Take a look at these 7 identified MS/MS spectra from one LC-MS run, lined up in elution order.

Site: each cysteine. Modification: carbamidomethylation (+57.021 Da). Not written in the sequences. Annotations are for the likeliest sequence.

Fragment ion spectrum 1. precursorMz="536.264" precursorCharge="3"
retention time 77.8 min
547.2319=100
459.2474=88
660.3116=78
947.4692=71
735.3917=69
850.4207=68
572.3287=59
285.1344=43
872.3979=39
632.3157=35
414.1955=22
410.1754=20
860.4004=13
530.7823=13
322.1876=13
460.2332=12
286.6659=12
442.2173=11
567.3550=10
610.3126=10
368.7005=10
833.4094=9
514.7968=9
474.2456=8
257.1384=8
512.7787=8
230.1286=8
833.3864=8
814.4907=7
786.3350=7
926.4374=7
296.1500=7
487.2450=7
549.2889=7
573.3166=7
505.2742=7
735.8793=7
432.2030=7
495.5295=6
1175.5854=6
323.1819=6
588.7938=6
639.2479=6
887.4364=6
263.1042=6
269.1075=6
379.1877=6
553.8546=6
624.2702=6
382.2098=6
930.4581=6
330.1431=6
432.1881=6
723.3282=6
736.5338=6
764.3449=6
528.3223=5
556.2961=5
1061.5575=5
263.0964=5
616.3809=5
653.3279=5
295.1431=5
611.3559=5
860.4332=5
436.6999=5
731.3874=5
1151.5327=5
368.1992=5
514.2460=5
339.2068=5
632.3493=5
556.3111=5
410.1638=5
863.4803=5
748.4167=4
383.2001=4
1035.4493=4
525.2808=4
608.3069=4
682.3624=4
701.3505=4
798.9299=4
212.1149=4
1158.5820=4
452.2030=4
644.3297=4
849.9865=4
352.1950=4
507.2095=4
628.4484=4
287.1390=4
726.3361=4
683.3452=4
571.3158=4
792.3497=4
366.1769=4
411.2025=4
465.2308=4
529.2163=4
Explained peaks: 230.1286 [y3(2+)]; 257.1384 [a2]; 263.1042 [internal FD]; 285.1344 [b2]; 286.6659 [y4(2+)]; 295.1431 [internal FF]; 322.1876 [y2]; 368.1992 [y5(2+)]; 379.1877 [b6(2+)]; 414.1955 [b3-H2O]; 432.2030 [b3]; 436.6999 [b7(2+)]; 442.2173 [y3-NH3]; 459.2474 [y3]; 465.2308 [y7-H2O(2+)]; 474.2456 [y7(2+)]; 529.2163 [b4-H2O]; 530.7823 [y8(2+)]; 547.2319 [b4]; 572.3287 [y4]; 632.3157 [a5]; 653.3279 [y10-NH3(2+)]; 660.3116 [b5]; 735.3917 [y5]; 833.3864 [y6-NH3]; 850.4207 [y6]; 872.3979 [b7]; 930.4581 [y7-NH3]; 947.4692 [y7]; 1035.4493 [b8]; 1175.5854 [y9]
Peptide call: HFFDLPDYLHFR
Conf.: confident
Modifications: none | Cleavages seen: 9 of 11 | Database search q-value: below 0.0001 | Order not fixed by the main ion series: H1-F2, F11-R12

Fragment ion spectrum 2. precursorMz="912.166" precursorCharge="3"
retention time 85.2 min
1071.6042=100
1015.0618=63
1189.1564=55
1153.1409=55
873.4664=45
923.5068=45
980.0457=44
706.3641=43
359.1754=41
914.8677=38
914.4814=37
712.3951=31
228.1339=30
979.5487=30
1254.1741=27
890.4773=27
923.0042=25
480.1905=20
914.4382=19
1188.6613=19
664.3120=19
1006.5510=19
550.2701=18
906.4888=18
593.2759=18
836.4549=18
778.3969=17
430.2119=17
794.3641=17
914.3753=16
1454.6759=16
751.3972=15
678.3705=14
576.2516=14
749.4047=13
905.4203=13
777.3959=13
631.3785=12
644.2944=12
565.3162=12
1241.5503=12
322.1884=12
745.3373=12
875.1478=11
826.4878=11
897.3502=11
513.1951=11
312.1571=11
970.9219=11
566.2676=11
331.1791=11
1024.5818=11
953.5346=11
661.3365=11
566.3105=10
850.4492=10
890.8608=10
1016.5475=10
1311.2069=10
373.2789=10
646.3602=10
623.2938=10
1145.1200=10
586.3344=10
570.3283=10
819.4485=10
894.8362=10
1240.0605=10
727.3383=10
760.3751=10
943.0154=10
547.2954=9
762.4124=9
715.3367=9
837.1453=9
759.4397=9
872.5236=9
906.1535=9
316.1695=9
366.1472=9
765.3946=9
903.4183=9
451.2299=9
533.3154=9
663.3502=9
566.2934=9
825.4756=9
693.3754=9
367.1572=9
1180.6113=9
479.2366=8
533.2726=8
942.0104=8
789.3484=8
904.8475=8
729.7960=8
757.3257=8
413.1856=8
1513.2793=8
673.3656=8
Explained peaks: 228.1339 [b2]; 331.1791 [a3]; 359.1754 [b3]; 366.1472 [internal MAY]; 373.2789 [y3]; 413.1856 [b4-NH3]; 430.2119 [b4]; 480.1905 [internal NMAY]; 576.2516 [b5-NH3]; 593.2759 [b5]; 706.3641 [b6]; 712.3951 [y6]; 749.4047 [a7]; 760.3751 [b7-NH3]; 777.3959 [b7]; 825.4756 [y7]; 836.4549 [y16-NH3(2+)]; 873.4664 [y17(2+)]; 890.4773 [b8]; 906.1535 [precursor-H2O(3+)]; 906.4888 [precursor-NH3(3+)]; 914.4814 [y18-NH3(2+)]; 923.0042 [y18(2+)]; 923.5068 [y18(2+) iso1]; 953.5346 [y8]; 979.5487 [y19(2+)]; 980.0457 [y19(2+) iso1]; 1006.5510 [y9-H2O]; 1015.0618 [y20(2+)]; 1024.5818 [y9]; 1071.6042 [y21(2+)]; 1153.1409 [y22(2+)]; 1188.6613 [y23(2+)]; 1254.1741 [y24(2+)]; 1311.2069 [y25(2+)]
Peptide call: INMAYLAIVGSHAVNGVAQIHSDLLK
Conf.: confident
Modifications: none | Cleavages seen: 14 of 25 | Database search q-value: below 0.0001 | Order not fixed by the main ion series: G10-V17, H21-D23, L24-K26

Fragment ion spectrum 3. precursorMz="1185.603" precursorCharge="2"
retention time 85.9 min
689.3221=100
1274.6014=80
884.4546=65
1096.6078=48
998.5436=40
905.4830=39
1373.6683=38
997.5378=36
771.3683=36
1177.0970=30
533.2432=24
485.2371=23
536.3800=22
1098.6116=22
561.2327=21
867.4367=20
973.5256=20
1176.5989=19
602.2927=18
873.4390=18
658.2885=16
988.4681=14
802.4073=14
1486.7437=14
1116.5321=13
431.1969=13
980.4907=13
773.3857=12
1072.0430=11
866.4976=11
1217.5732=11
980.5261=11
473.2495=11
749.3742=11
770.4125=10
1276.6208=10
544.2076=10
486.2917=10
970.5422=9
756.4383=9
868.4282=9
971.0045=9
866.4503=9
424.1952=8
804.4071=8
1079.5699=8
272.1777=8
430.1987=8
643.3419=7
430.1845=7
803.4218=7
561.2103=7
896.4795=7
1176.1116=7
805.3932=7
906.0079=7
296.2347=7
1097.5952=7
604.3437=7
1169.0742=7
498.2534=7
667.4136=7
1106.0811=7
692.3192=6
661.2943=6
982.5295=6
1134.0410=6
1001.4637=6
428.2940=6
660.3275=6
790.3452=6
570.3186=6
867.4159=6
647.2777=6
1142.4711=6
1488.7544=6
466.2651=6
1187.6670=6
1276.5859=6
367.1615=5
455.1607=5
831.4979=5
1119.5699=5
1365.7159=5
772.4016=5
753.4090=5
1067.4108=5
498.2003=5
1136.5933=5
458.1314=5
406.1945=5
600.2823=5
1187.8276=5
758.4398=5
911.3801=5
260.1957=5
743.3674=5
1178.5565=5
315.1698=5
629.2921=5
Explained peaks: 315.1698 [b3]; 430.1987 [b4]; 473.2495 [y4]; 533.2432 [a5]; 536.3800 [internal PLILV]; 544.2076 [b5-NH3]; 561.2327 [b5]; 600.2823 [y11-H2O(2+)]; 602.2927 [y5]; 629.2921 [y12-NH3(2+)]; 658.2885 [b6]; 689.3221 [y6]; 771.3683 [b7]; 802.4073 [y7]; 866.4503 [b8-H2O]; 867.4367 [b8-NH3]; 873.4390 [y8]; 884.4546 [b8]; 896.4795 [y17-H2O(2+)]; 905.4830 [y17(2+)]; 971.0045 [y18(2+)]; 980.5261 [b9-NH3]; 988.4681 [y9]; 997.5378 [b9]; 998.5436 [b9 iso1]; 1072.0430 [y20(2+)]; 1079.5699 [b10-NH3]; 1096.6078 [b10]; 1116.5321 [y10]; 1119.5699 [y21-H2O(2+)]; 1136.5933 [b11-NH3]; 1176.5989 [precursor-H2O(2+)]; 1177.0970 [precursor-NH3(2+)]; 1217.5732 [y11]; 1274.6014 [y12]; 1365.7159 [b13-NH3]; 1373.6683 [y13]; 1486.7437 [y14]
Peptide call: NISDMPLILVGTQDAISESNPR
Conf.: confident
Modifications: none | Cleavages seen: 17 of 21 | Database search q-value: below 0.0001 | Order not fixed by the main ion series: N1-I2, S19-R22

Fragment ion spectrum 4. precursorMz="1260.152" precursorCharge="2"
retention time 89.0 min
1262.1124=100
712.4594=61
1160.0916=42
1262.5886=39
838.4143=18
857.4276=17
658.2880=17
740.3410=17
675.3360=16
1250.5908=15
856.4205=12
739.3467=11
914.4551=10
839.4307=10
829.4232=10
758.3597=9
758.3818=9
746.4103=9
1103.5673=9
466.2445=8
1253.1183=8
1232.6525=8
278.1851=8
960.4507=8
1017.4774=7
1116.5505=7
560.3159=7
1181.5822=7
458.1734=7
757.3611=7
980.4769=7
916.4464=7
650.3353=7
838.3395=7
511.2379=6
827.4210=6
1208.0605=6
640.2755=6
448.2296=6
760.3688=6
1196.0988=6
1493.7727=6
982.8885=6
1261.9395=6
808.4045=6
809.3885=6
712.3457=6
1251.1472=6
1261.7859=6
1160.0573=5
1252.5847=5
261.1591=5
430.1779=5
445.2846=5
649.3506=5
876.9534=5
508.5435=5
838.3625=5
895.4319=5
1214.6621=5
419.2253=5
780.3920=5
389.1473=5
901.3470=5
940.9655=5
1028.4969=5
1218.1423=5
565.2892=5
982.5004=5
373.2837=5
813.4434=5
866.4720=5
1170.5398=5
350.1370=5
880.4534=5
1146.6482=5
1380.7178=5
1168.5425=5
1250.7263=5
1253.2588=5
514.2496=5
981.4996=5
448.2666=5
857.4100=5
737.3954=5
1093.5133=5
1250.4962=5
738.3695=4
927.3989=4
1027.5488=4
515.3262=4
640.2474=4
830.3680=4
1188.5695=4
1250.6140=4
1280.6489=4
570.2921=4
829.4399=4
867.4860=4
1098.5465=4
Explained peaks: 373.2837 [y3]; 389.1473 [internal CEV]; 458.1734 [internal PACE]; 511.2379 [b5-H2O]; 640.2755 [b6-H2O]; 658.2880 [b6]; 712.4594 [y6]; 738.3695 [y13-H2O(2+)]; 739.3467 [b7-H2O]; 757.3611 [b7]; 838.4143 [b8-H2O]; 856.4205 [b8]; 895.4319 [b9-H2O]; 1160.0916 [y21(2+)]; 1214.6621 [y11-H2O]; 1232.6525 [y11]; 1251.1472 [precursor-H2O(2+)]; 1493.7727 [y13]
Peptide call: SLPACEVVGLNFSCATTPELILK
Conf.: probable
Modifications: only the fixed ones | Cleavages seen: 8 of 22 | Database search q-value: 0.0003 | Order not fixed by the main ion series: S1-L2, P3-E6, G9-L10, N11-F12, S13-T17, P18-L20, I21-K23

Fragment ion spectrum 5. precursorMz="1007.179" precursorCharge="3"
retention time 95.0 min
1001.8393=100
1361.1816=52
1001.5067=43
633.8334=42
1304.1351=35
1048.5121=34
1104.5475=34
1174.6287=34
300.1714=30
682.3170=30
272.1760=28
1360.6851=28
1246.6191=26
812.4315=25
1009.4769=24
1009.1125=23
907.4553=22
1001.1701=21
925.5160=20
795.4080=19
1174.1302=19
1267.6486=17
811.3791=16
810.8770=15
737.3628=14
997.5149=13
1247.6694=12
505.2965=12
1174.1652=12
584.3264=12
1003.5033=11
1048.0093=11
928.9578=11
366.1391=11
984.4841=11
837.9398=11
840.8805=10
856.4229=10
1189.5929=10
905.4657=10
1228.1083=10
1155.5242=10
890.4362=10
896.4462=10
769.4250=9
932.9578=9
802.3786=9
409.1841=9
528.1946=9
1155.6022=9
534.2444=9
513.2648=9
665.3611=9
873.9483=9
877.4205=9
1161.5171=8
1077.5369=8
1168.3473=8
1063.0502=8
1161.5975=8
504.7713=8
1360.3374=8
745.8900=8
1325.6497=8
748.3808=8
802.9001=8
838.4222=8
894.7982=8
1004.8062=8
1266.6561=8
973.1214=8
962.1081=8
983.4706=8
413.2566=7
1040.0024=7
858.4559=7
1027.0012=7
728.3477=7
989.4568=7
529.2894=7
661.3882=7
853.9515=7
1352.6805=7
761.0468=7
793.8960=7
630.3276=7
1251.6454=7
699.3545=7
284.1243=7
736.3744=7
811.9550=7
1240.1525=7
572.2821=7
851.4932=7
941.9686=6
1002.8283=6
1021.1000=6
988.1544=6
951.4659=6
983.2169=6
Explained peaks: 272.1760 [a2]; 300.1714 [b2]; 413.2566 [b3]; 504.7713 [y9(2+)]; 505.2965 [y5]; 682.3170 [b6-NH3]; 699.3545 [b6]; 748.3808 [y7]; 795.4080 [b7-NH3]; 802.9001 [b14-NH3(2+)]; 812.4315 [b7]; 907.4553 [y25(3+)]; 925.5160 [b8]; 932.9578 [b17(2+)]; 1001.1701 [precursor-H2O(3+)]; 1001.5067 [precursor-NH3(3+)]; 1001.8393 [precursor-NH3(3+) iso1]; 1048.0093 [y19(2+)]; 1063.0502 [b19(2+)]; 1104.5475 [y20(2+)]; 1155.6022 [y10]; 1189.5929 [y22(2+)]; 1246.6191 [y23(2+)]; 1251.6454 [b11-NH3]; 1304.1351 [y24(2+)]; 1360.6851 [y25(2+)]; 1361.1816 [y25(2+) iso1]
Peptide call: WLIDNGLIQNTSEHTAAFLFNETGLSK
Conf.: probable
Modifications: none | Cleavages seen: 12 of 26 | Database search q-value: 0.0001 | Order not fixed by the main ion series: W1-L2, Q9-A17, N21-E22, T23-K27

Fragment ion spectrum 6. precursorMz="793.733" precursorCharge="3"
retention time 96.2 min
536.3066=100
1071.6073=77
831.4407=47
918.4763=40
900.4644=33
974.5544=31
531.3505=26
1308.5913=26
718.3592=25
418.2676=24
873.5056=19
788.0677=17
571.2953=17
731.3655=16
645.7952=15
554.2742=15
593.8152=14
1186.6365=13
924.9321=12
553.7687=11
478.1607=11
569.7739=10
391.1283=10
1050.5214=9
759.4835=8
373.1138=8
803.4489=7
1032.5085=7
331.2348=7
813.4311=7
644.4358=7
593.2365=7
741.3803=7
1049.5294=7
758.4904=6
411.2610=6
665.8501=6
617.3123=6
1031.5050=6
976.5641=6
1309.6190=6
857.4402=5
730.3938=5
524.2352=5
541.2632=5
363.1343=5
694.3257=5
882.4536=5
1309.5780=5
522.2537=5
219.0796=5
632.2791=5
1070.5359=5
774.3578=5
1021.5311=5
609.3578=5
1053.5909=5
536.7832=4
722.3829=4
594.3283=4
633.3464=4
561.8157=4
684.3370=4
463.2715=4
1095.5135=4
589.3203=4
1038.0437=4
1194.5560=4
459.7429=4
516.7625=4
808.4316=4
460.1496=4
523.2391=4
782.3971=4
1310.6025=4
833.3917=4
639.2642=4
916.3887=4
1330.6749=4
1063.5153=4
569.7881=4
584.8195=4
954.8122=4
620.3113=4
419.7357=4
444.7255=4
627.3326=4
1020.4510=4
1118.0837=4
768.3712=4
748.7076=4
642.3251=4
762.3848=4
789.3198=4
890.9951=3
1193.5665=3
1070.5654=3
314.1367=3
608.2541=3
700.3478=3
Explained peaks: 219.0796 [internal SM]; 314.1367 [internal DPT]; 331.2348 [y3]; 363.1343 [internal SMGS]; 391.1283 [internal MGSD]; 411.2610 [b4]; 418.2676 [y4]; 531.3505 [y5]; 536.3066 [y10(2+)]; 541.2632 [internal PTDNI]; 571.2953 [b5]; 584.8195 [y11-H2O(2+)]; 593.8152 [y11(2+)]; 617.3123 [internal PLVCF]; 644.4358 [y6]; 665.8501 [y13(2+)]; 700.3478 [b6-H2O]; 718.3592 [b6]; 730.3938 [internal PLVCFL]; 731.3655 [y14(2+)]; 788.0677 [precursor-NH3(3+)]; 803.4489 [a7]; 813.4311 [b7-H2O]; 831.4407 [b7]; 873.5056 [y8]; 900.4644 [b8-H2O]; 918.4763 [b8]; 974.5544 [y9]; 1031.5050 [b9-H2O]; 1032.5085 [b9-H2O iso1]; 1049.5294 [b9]; 1053.5909 [y10-H2O]; 1071.6073 [y10]; 1186.6365 [y11]; 1193.5665 [b11]; 1308.5913 [b12]; 1330.6749 [y13]
Peptide call: TPLVCFLSMGSDPTDNILSLAK
Conf.: confident
Modifications: only the fixed ones | Cleavages seen: 14 of 21 | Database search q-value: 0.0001 | Order not fixed by the main ion series: T1-V4, G10-S11, D15-N16, L20-K22

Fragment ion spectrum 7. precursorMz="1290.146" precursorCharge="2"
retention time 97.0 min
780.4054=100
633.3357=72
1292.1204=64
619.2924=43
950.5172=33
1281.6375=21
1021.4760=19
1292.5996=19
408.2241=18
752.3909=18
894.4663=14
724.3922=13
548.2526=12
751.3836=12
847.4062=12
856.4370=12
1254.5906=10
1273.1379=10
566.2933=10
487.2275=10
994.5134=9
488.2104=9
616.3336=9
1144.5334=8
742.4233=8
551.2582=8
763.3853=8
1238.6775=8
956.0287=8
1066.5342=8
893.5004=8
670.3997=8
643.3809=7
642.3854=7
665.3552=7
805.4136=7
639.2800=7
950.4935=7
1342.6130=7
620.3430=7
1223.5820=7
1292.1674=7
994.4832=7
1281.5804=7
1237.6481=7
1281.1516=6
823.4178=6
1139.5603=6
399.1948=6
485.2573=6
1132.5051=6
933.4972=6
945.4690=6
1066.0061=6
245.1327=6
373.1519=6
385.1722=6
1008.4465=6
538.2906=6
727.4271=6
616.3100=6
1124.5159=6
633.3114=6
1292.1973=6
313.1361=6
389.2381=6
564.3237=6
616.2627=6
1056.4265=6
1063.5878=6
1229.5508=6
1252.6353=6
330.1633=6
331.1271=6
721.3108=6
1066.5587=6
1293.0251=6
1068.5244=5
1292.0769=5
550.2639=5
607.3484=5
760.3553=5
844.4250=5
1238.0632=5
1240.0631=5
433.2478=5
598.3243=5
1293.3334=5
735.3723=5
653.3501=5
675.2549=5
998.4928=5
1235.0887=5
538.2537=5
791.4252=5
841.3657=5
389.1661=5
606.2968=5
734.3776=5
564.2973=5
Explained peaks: 330.1633 [internal DLT]; 408.2241 [y3]; 487.2275 [internal PQFN]; 616.3100 [y5-NH3]; 633.3357 [y5]; 653.3501 [b6-NH3]; 724.3922 [b7-NH3]; 763.3853 [y6-NH3]; 780.4054 [y6]; 856.4370 [b8]; 893.5004 [y7]; 933.4972 [y8-NH3]; 950.5172 [y8]; 1063.5878 [y9]; 1229.5508 [b11]; 1237.6481 [y11]; 1281.1516 [precursor-H2O(2+)]; 1281.6375 [precursor-NH3(2+)]; 1342.6130 [b12]
Peptide call: LDLTNLADDEELSSLGIFPQFNK
Conf.: probable
Modifications: none | Cleavages seen: 9 of 22 | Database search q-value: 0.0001 | Order not fixed by the main ion series: L1-D8, D9-E11, P19-Q20, F21-K23

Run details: Taxon: Adineta vaga. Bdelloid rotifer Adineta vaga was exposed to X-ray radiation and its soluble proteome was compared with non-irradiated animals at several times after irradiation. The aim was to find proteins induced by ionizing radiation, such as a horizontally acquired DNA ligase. Sample details: material: whole animal soluble protein extract. The digest was prepared with trypsin. MS instrument: timsTOF Pro.